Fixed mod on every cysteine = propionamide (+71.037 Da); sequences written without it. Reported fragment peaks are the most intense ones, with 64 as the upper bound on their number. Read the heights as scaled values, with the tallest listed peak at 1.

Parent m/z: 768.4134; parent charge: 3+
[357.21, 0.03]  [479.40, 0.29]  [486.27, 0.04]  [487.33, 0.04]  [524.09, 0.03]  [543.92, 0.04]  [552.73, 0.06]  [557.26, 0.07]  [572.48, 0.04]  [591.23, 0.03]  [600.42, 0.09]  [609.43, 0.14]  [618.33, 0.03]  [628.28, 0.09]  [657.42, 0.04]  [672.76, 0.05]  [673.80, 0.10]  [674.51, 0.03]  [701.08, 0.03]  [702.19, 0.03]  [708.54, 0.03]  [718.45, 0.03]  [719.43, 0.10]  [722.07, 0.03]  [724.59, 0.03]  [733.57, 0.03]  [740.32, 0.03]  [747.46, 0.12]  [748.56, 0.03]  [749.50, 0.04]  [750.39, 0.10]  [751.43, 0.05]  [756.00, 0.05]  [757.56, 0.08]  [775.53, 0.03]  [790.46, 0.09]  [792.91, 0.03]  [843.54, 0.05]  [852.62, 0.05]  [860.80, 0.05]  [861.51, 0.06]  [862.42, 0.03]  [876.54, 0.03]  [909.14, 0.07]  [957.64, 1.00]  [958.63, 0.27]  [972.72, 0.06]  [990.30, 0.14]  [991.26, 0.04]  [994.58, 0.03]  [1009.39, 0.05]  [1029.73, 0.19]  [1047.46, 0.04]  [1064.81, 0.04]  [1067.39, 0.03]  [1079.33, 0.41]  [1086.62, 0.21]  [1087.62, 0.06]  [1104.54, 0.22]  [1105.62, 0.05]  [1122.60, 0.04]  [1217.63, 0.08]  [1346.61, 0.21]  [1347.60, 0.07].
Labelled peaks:
* 600.42 = y5
* 747.46 = y6
* 957.64 = y8
* 479.40 = y8++
* 1086.62 = y9
* 657.42 = y12++
* 722.07 = y13++
* 757.56 = y14++
* 792.91 = y15++
* 719.43 = b7
* 790.46 = b8
* 861.51 = b9
* 1047.46 = b11
* 1104.54 = b12
* 552.73 = b12++
* 1217.63 = b13
* 609.43 = b13++
* 1346.61 = b14
* 673.80 = b14++
* 852.62 = b17++
* 909.14 = b18++
* 1029.73 = b20++
* 1079.33 = b21++
* 862.42 = b9 13C
* 958.63 = y8 13C
* 1087.62 = y9 13C
* 1105.62 = b12 13C
* 1347.60 = b14 13C
Proposed peptides:
1. VASAQDFAAEGGLEPIFLQLVK - 99%
Modifications: none
Chemical formula: C106H167N25O32
Precursor mass error: -1.1 ppm
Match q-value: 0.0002
Measured neutral mass: 2302.218 Da
Order not fixed by the main ion series: V1-F7, P15-I16, Q19-L20

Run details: Sample details: run type: fraction series; organism: Methanosaeta and Candidatus Velamenicoccus archaeovorus (enrichment culture); material: cells; medium: methanogenic medium with limonene as carbon source; extract: 10 000 S pellet (10kS cells); fraction: gel slice 02. Proteolysis: trypsin. Run on LTQ Orbitrap Velos, fragmented with CID. Fragment masses are of low resolution, good to about 0.5 m/z.